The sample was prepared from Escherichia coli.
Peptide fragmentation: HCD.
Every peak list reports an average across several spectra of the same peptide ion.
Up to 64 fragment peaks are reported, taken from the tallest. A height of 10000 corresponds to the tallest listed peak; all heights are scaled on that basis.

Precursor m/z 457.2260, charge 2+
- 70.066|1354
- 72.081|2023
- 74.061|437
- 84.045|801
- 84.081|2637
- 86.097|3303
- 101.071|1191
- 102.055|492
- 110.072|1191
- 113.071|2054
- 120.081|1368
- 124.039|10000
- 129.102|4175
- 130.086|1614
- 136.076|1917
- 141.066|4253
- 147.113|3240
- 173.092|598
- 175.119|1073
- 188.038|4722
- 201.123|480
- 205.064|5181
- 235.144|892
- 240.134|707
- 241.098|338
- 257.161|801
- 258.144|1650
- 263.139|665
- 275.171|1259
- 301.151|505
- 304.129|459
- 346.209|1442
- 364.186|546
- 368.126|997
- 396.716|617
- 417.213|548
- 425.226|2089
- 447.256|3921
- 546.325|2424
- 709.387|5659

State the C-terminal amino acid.
Lysine, i.e. K.

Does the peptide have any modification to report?
Yes, the peptide has oxidation on M2.

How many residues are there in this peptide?
It has 8 residues.

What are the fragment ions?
{"imm. V": 72.081, "imm. T": 74.061, "imm. Q-NH3": 84.045, "imm. K-NH3": 84.081, "imm. Q": 101.071, "y1-H2O": 129.102, "y1-NH3": 130.086, "imm. Y": 136.076, "b2-CH4SO": 141.066, "y1": 147.113, "b2": 205.064, "y2-H2O": 257.161, "y2-NH3": 258.144, "y2": 275.171, "internal-TAQ": 301.151, "b3-CH4SO": 304.129, "y3": 346.209, "internal-YVT": 364.186, "b3": 368.126, "prec-CH4SO++": 425.226, "y4": 447.256, "y5": 546.325, "y6": 709.387}

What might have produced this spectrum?
1. GM[Oxidation]YVTAQK [99%]

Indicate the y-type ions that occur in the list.
y1, y2, y3, y4, y5 and y6.

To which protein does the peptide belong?
Glutamate/gamma-aminobutyrate antiporter (gadC, P63235), residues 315 to 322.

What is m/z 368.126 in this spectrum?
m/z 368.126, ion b3, the first 3 residues (GMY), charge 1+.